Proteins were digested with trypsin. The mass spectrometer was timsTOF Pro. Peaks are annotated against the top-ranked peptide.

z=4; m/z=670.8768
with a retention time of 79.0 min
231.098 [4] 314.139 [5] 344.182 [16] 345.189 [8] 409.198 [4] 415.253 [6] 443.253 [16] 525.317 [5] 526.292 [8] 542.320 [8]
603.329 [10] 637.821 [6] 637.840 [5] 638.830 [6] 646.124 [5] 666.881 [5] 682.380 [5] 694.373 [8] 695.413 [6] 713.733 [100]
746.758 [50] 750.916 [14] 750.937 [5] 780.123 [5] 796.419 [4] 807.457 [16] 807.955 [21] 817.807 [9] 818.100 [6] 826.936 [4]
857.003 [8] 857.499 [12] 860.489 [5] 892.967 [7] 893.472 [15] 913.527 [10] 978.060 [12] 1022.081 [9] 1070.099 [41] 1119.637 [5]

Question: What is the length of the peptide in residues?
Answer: Number of residues: 23.

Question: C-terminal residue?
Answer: R, arginine.

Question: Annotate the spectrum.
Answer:
- 637.840: y10^2
- 694.373: y11^2
- 750.916: y12^2
- 807.457: y13^2
- 857.003: y14^2
- 913.527: y15^2
- 978.060: y16^2
- 1070.099: y18^2
- 713.733: y18^3
- 1119.637: y19^2
- 746.758: y19^3
- 860.489: y22^3
- 231.098: b2
- 344.182: b3
- 443.253: b4
- 542.320: b5
- 415.253: a4
- 807.955: y13^2 M+1
- 857.499: y14^2 M+1

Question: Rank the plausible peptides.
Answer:
1. TELVVPSELVLLLAVDKWSQERR (0.90)

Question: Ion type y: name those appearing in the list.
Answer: y10, y11, y12, y13, y14, y15, y16, y18, y19 and y22.

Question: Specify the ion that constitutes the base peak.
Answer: The ion observed at m/z 713.733 is y18^3. It represents the last 18 residues (PSELVLLLAVDKWSQERR), charge 3+.

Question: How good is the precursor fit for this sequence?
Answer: The expected m/z is 670.8813, making the error -6.7 ppm.